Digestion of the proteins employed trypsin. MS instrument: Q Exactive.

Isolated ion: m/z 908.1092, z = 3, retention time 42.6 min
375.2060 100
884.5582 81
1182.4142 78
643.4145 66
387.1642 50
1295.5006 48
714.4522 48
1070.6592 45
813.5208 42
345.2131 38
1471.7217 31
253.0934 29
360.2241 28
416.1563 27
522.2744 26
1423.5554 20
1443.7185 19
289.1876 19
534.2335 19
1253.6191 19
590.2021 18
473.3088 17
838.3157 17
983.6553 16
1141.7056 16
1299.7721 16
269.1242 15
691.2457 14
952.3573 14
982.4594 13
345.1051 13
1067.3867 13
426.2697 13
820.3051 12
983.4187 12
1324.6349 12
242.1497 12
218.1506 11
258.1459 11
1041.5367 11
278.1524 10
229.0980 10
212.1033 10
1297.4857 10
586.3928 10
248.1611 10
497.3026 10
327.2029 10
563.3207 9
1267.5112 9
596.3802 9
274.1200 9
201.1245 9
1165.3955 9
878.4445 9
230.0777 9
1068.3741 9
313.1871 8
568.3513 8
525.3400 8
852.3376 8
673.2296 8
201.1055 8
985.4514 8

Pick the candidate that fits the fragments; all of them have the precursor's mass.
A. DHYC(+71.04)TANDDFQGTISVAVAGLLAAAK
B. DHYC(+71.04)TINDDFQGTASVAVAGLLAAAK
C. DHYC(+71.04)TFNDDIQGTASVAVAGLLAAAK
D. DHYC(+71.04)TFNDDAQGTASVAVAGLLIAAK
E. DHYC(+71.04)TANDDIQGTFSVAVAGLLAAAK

The peptide is DHYC(+71.04)TFNDDIQGTASVAVAGLLAAAK (C). A count of matched b and y ions gives 14 for A, 18 for B, 22 for C, 10 for D and 14 for E.

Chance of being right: 90%
Fragment annotation: 201.12 [y2-NH3], 218.15 [y2], 230.08 [int. ND], 242.15 [int. IQ], 253.09 [b2], 258.15 [int. ASV], 289.19 [y3], 327.20 [int. LAAA], 345.11 [int. NDD], 360.22 [y4], 416.16 [b3], 473.31 [y5], 586.39 [y6], 590.20 [b4], 643.41 [y7], 691.25 [b5], 714.45 [y8], 813.52 [y9], 820.31 [b6-H2O], 838.32 [b6], 884.56 [y10], 952.36 [b7], 1067.39 [b8], 1070.66 [y12], 1141.71 [y13], 1165.40 [b9-NH3], 1182.41 [b9], 1267.51 [a10], 1295.50 [b10], 1299.77 [y15], 1423.56 [b11]